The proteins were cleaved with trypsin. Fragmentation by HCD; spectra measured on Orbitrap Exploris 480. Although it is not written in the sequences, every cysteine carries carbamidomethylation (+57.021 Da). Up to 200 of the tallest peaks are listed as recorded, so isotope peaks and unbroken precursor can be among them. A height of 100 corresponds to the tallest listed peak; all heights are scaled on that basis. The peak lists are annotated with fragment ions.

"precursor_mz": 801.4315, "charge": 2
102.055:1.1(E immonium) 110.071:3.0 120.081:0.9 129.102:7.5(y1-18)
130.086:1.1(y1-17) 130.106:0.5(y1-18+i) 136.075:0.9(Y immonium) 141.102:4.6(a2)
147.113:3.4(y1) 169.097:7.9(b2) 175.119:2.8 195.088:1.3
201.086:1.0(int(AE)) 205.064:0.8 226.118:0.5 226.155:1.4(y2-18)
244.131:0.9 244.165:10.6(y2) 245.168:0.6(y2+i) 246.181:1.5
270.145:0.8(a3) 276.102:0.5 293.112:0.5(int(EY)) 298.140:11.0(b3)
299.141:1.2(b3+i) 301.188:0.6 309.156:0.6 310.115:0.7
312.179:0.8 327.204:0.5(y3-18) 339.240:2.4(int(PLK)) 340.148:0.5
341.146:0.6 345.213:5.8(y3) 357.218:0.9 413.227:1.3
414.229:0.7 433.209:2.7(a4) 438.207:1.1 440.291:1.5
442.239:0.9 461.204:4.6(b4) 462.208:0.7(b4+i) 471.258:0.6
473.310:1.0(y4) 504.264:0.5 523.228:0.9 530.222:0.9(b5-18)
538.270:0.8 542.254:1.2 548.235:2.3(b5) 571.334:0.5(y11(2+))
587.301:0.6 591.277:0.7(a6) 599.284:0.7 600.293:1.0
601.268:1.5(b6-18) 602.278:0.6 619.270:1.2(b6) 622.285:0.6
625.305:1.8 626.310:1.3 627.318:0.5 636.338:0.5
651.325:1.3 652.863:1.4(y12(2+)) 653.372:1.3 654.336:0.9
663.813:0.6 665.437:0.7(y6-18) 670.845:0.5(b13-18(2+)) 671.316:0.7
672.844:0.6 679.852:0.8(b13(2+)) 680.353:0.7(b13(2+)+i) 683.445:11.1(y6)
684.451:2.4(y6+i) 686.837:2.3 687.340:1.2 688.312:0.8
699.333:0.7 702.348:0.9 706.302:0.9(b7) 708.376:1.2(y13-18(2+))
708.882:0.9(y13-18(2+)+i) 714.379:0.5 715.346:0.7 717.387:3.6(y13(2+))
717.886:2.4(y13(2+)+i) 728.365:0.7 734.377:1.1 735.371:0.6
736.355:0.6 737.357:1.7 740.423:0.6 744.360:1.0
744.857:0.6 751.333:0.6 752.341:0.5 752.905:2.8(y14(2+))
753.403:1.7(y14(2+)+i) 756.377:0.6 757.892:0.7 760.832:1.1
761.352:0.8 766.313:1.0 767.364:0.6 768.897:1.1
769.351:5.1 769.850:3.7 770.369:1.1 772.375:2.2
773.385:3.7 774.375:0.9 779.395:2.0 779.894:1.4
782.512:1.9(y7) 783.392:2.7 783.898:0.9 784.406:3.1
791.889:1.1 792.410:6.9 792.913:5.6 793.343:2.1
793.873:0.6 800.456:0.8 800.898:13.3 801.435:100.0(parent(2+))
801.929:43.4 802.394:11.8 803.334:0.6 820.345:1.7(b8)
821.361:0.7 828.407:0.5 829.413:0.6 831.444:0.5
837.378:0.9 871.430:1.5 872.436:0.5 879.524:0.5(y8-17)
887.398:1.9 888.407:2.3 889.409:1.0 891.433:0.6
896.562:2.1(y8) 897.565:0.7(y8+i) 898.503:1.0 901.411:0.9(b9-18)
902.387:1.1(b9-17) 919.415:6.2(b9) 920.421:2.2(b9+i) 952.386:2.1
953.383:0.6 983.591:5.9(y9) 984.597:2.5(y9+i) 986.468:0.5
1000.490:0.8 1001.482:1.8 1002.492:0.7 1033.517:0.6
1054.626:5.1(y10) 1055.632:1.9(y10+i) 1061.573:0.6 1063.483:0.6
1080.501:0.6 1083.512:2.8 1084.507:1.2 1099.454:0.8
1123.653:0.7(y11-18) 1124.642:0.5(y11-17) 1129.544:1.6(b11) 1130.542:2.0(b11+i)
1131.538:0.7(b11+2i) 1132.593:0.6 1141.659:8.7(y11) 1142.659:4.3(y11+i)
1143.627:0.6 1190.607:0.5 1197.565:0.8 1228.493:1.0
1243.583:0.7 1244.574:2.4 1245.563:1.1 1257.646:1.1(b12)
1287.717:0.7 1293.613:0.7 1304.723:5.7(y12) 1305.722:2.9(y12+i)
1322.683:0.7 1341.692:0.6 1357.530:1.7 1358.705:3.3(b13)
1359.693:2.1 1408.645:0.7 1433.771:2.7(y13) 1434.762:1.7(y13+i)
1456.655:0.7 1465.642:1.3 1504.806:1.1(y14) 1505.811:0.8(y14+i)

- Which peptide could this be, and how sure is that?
  PAEYSASNVPLKTPK (confidence 0.99)

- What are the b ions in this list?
  b2, b3, b4, b5, b6, b7, b8, b9, b11, b12 and b13.

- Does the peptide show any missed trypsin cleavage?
  Number missed: 1, directly after K12.